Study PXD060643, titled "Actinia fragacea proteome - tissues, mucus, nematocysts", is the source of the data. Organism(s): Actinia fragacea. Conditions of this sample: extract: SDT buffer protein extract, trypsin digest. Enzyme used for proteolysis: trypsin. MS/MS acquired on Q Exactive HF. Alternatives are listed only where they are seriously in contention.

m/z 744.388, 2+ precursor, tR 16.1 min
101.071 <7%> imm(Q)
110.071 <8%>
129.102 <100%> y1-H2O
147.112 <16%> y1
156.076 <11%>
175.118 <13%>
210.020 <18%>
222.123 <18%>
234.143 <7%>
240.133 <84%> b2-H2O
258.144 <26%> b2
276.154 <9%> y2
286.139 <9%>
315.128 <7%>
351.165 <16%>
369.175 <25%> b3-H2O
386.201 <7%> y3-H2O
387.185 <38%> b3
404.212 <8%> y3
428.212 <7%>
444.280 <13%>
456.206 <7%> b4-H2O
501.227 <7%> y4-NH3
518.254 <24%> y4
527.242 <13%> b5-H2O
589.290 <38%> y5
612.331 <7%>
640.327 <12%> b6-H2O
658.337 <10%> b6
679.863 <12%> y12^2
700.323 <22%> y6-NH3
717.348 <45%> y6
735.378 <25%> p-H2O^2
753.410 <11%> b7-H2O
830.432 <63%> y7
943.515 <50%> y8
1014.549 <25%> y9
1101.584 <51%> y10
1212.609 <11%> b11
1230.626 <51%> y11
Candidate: EKESALLQANQEK
Reliability: firm, 99%
Modified residues: none; Molecular formula: C62H106N18O24; Monoisotopic mass: 1486.7627 Da; Bonds covered: 12 of 12; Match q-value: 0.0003; Measured neutral mass: 1486.761 Da